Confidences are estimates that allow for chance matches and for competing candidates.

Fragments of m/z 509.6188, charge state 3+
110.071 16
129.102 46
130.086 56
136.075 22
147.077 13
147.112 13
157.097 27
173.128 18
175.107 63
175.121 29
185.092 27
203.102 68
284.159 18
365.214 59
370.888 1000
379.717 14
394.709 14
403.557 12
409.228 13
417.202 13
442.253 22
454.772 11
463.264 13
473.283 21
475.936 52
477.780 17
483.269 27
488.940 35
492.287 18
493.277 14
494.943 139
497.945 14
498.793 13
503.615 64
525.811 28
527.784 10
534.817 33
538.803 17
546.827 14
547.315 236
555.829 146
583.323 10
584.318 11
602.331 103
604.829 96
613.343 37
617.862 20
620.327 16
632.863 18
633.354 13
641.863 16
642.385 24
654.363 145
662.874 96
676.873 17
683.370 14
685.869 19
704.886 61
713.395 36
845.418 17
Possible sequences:
- TTVDPVRREQGIR | near certain
Modifications: none
Monoisotopic mass: 1525.8325 Da
Error: +1.4 ppm
Cleavages seen: 9 of 12
From protein: Uncharacterized protein (Amuc_1910, B2UNK8)
Residues: 332-344
Protein's organism: Akkermansia muciniphila
Order not fixed by the main ion series: P5-R7, Q10-G11
Fragment ions:
175.107	a2
175.121	y1
185.092	b2-H2O
203.102	b2
284.159	b3-H2O
379.717	y6++
409.228	y10+++
417.202	b4
442.253	y11+++
463.264	b8++
473.283	y4
475.936	y12+++
498.793	y8-NH3++
503.615	p-H2O+++
527.784	b9++
546.827	y9-H2O++
547.315	y9-NH3++
555.829	y9++
584.318	y5-H2O
602.331	y5
604.829	y10-NH3++
613.343	y10++
620.327	b11++
654.363	y11-NH3++
662.874	y11++
676.873	b12++
704.886	y12-NH3++
713.395	y12++

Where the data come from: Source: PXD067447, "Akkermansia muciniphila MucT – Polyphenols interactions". The sample was sourced from Akkermansia muciniphila ATCC BAA-835. Sample details: strain: MucT (ATCC BAA-835); material: cells; medium: basal medium; treatment: vehicle control; time: 12 h. enzyme=trypsin. Fragmentation: HCD; instrument: Orbitrap Exploris 480.